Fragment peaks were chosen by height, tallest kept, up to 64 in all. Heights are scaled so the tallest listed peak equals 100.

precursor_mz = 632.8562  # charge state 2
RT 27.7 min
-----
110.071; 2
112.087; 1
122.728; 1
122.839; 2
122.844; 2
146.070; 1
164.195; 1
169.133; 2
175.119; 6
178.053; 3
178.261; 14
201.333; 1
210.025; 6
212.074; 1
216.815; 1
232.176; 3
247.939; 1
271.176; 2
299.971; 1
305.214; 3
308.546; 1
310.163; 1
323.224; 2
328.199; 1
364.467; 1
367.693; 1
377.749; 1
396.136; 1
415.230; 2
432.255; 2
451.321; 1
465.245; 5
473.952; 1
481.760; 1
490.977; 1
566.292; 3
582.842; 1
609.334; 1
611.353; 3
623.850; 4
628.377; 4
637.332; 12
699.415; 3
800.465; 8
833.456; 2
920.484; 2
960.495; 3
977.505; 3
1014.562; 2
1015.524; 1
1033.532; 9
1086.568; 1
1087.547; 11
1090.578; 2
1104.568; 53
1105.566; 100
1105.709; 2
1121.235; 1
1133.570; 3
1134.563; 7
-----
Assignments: 175.119 -> y1; 432.255 -> y4; 628.377 -> y6; 699.415 -> y7; 800.465 -> y8; 465.245 -> b1; 566.292 -> b2; 637.332 -> b3; 833.456 -> b5; 920.484 -> b6; 977.505 -> b7; 1090.578 -> b8; 271.176 -> y2-NH3; 328.199 -> y3-NH3; 415.230 -> y4-NH3; 611.353 -> y6-NH3; 609.334 -> a3; 623.850 -> precursor-H2O²⁺; 112.087 -> imm(R-NH3); 305.214 -> cleaved tag
Proposed peptide: [+304.2071]-C[+57.0215]TAPVSGLR (confidence 99%)
Formula: C47[13C]7H94N14[15N]2O16S
Mass error: +3.8 ppm
Intensity explained: 22%
Bond coverage: 7 of 8
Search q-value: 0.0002
Taxon: Mus musculus
Neutral mass: 1263.698 Da
Order not shown by the fragments: P4-V5

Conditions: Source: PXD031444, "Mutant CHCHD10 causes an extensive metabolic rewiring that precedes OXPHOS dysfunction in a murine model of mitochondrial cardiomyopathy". The sample was prepared from Mus musculus. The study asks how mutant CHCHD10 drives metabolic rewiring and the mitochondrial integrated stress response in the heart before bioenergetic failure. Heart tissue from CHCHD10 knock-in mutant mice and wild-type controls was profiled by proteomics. Conditions of this sample: material: heart. Proteins were cut into peptides with trypsin. Fragmentation: HCD; instrument: Orbitrap Fusion Lumos.